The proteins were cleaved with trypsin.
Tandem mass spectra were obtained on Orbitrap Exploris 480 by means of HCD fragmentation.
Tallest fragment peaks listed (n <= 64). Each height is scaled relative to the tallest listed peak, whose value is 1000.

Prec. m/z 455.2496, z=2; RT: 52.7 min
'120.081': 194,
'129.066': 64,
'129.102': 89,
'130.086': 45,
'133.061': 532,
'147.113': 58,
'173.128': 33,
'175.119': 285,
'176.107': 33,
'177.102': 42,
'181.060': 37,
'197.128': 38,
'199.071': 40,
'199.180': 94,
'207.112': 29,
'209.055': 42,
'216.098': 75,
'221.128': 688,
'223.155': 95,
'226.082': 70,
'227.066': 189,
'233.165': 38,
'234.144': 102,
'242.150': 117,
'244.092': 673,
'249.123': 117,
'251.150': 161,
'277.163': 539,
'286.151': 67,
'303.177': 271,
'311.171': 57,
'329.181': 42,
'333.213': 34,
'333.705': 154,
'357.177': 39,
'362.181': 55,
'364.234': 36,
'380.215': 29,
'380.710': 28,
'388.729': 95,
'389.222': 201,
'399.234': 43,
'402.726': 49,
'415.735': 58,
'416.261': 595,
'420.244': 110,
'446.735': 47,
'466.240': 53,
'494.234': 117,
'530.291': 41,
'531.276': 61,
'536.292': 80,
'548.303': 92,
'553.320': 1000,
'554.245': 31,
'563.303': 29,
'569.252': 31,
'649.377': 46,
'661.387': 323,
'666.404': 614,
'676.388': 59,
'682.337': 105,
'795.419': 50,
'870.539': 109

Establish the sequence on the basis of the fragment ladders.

The neutral mass calculated from the precursor m/z 455.2496 and charge 2+ is 908.485 Da.

y series, reading in from the C-terminus, initial value water plus a proton (19.018):
y1 175.119: +156.101 = R
y2 303.177: +128.058 = Q
y3 416.261: +113.084 = L/I
y4 553.320: +137.059 = H
y5 666.404: +113.084 = L/I
From the final y ion to the full peptide (MH+): 243.09 = possibly D + Q, or E + N, or G + W

In the b series, reading runs from the N-terminus and begins at a proton (1.007):
b2 244.092: +243.085 = possibly D + Q, or E + N, or G + W
b3 357.177: +113.085 = L/I
b4 494.234: +137.057 = H
MH+ - H2O - last b ion: 397.25 = an open gap

The steps fix <243.085>LHLQR, where a mass stands for residues that they leave open. L stands for leucine or isoleucine, which have the same mass.

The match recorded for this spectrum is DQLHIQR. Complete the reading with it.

The gap of 243.085 is DQ, calculated 243.086.
Its calculated mass is 908.483 Da, and the precursor gives 908.485.

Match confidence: 99%
Marked peaks: 175.119 (y1+) | 303.177 (y2+) | 416.261 (y3+) | 553.320 (y4+) | 277.163 (y4++) | 666.404 (y5+) | 333.705 (y5++) | 244.092 (b2+) | 357.177 (b3+) | 494.234 (b4+) | 286.151 (y2-NH3+) | 399.234 (y3-NH3+) | 536.292 (y4-NH3+) | 649.377 (y5-NH3+) | 389.222 (y6-NH3++) | 226.082 (b2-H2O+) | 227.066 (b2-NH3+) | 216.098 (a2+) | 329.181 (a3+) | 466.240 (a4+) | 446.735 (prec-NH3++) | 223.155 (internal-LH-CO) | 242.150 (internal-QL) | 251.150 (internal-LH) | 364.234 (internal-LHI)